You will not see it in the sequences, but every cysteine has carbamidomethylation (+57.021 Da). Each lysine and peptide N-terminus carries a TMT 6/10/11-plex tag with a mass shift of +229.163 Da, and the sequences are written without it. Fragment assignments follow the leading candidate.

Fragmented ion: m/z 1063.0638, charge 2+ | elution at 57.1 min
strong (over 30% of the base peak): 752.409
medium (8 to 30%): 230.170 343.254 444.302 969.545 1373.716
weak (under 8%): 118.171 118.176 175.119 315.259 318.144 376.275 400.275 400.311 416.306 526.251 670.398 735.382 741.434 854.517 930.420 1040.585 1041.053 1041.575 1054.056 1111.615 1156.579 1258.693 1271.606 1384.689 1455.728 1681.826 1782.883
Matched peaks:
y1 +R: 175.119
y6: 752.409
y10: 1156.579
y11 +D: 1271.606
y12 +L: 1384.689
y13 +A: 1455.728
y15 +PE: 1681.826
y16 +T: 1782.883
b1 +L: 343.254
b2 +T: 444.302
b4 +PE: 670.398
b5 +A: 741.434
b6 +L: 854.517
b7 +D: 969.545
b8 +A: 1040.585
b9 +A: 1111.615
b10 +F: 1258.693
b11 +D: 1373.716
y6-NH3: 735.382
a1: 315.259
a2: 416.306
precursor-H2O^2: 1054.056
internal PGY: 318.144
internal PEALD: 526.251
whole tag: 230.170
First choice: LTPEALDAAFDPGYFLR (prob. 99%)
PTMs: only the fixed ones | Formula: C97[13C]4H150N21[15N]O28 | Calculated monoisotopic mass: 2124.1094 Da | Precursor error: +1.7 ppm | Backbone bonds with an ion: 11 of 16 | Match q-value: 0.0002 | Source protein: Adenylosuccinate lyase (DQK91_03255, A0A6P1ZMV8) | Residues: 403-419 | Observed mass: 2124.113 Da

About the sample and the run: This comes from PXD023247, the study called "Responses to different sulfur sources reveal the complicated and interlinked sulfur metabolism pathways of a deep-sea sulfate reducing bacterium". Derived from Oceanidesulfovibrio marinus. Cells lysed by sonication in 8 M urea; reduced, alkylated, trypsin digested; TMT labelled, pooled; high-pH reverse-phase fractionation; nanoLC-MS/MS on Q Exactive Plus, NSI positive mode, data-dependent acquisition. Sample conditions: run type: fraction series; strain: CS1; material: cells. Digestion of the proteins employed trypsin. Acquisition: HCD on Q Exactive Plus.